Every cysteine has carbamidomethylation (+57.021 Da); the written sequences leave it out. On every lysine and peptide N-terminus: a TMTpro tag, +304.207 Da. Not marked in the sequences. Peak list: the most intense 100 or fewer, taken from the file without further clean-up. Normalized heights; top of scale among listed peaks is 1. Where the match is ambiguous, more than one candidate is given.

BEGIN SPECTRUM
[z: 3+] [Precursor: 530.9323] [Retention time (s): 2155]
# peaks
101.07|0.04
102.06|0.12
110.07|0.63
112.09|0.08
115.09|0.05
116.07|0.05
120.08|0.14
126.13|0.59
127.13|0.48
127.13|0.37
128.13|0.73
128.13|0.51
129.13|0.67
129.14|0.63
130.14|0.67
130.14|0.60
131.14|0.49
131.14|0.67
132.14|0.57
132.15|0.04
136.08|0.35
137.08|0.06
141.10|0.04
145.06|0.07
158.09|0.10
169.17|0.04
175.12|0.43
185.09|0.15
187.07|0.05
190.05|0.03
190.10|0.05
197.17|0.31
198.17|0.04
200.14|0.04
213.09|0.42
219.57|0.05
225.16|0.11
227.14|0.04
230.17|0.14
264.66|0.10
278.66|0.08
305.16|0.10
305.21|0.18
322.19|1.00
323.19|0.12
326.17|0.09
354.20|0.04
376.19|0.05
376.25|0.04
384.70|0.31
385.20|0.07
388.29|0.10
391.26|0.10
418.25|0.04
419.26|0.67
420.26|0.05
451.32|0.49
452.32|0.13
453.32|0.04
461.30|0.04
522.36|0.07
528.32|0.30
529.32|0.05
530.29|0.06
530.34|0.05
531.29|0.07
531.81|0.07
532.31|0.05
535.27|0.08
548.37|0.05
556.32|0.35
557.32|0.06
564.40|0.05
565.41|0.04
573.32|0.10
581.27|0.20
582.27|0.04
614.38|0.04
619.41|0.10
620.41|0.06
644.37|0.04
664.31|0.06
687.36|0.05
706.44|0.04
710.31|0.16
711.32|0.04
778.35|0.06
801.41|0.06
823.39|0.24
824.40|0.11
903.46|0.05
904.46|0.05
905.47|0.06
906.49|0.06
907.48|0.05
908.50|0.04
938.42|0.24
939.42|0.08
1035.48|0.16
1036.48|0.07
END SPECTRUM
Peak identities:
102.06 immonium E
110.07 immonium H
112.09 immonium R-NH3
120.08 immonium F
126.13 tag reporter
127.13 tag reporter
127.13 tag reporter
128.13 tag reporter
128.13 tag reporter
129.13 tag reporter
129.14 tag reporter
130.14 tag reporter
130.14 tag reporter
131.14 tag reporter
131.14 tag reporter
132.14 tag reporter
132.15 tag reporter
145.06 int. GS
158.09 y1-NH3
175.12 y1
185.09 int. PD-CO
187.07 int. EG
213.09 int. PD
278.66 b2²⁺
305.16 y2-NH3
305.21 cleaved tag
322.19 y2
323.19 y2 M+1
326.17 int. PDL
376.19 b4-NH3²⁺
384.70 b4²⁺
385.20 b4²⁺ M+1
391.26 a1
419.26 b1
420.26 b1 M+1
528.32 a2
529.32 a2 M+1
556.32 b2
557.32 b2 M+1
581.27 y5
582.27 y5 M+1
710.31 y6
711.32 y6 M+1
823.39 y7
824.40 y7 M+1
938.42 y8
939.42 y8 M+1
1035.48 y9
1036.48 y9 M+1
Ranking: {"NHPDLEGSDFR": "99%"}
Modifications: only the fixed ones; Calculated monoisotopic mass: 1589.7759 Da; Precursor mass error: -0.5 ppm; Matched intensity: 78%; Neutral mass: 1589.775 Da; Order not fixed by the main ion series: G7-D9

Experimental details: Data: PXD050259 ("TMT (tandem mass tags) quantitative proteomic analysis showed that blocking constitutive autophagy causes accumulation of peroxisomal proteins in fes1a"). The sample originates from Arabidopsis thaliana. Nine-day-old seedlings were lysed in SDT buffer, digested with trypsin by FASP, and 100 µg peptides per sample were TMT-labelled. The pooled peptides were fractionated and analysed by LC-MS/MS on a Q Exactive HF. The sample: material: seedlings; medium: MS solid medium. Cleaved with trypsin. Instrument: Q Exactive HF, HCD.